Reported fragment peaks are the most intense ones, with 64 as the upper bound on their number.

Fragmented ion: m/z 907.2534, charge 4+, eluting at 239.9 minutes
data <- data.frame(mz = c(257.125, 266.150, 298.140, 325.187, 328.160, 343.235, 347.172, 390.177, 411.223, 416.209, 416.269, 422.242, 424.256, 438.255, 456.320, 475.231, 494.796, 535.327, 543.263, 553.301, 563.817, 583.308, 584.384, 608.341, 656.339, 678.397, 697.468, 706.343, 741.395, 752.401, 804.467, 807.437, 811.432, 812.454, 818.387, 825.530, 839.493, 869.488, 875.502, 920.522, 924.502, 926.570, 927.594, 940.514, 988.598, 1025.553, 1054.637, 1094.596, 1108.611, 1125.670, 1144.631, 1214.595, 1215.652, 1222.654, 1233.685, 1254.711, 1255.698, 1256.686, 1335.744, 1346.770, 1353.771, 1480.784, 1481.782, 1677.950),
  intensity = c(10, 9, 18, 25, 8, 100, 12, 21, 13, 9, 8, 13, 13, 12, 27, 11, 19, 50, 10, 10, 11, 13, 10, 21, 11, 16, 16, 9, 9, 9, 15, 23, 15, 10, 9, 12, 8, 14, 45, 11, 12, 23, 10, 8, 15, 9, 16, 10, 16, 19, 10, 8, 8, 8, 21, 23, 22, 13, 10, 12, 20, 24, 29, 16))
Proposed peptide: LPPAGVPTAALSSALQFAQQPQVVEAQTQLQIPVK, 99%
PTMs: none | Molecular formula: C164H269N43O49 | Monoisotopic mass: 3624.9879 Da | Precursor mass error: -0.9 ppm | Backbone bonds with an ion: 17 of 34 | Source protein: E1A-binding protein p400 (EP400, Q96L91) | Organism: Homo sapiens | Precursor neutral mass: 3624.984 Da | Residues the ladder does not order: L1-V6, P7-A9, S12-A14, Q16-Q20, P21-V23, P33-K35
What each peak is:
  257.125 int. QQ
  266.150 int. PPA
  325.187 int. PQV
  343.235 y3
  347.172 int. QFA
  422.242 int. PPAGV
  424.256 int. PQVV
  456.320 y4
  475.231 int. QFAQ
  535.327 b6
  553.301 int. PQVVE
  584.384 y5
  697.468 y6
  804.467 b9
  825.530 y7
  839.493 y15++
  875.502 b10
  926.570 y8
  988.598 b11
  1054.637 y9
  1125.670 y10
  1144.631 b13-H2O
  1233.685 b14
  1254.711 y11
  1335.744 y12-H2O
  1346.770 b15
  1353.771 y12
  1677.950 y15

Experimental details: Sample species: Homo sapiens. Sample details: material: cell line; strain: OVCAR5. Proteins were subjected to digestion with trypsin. These are HCD spectra.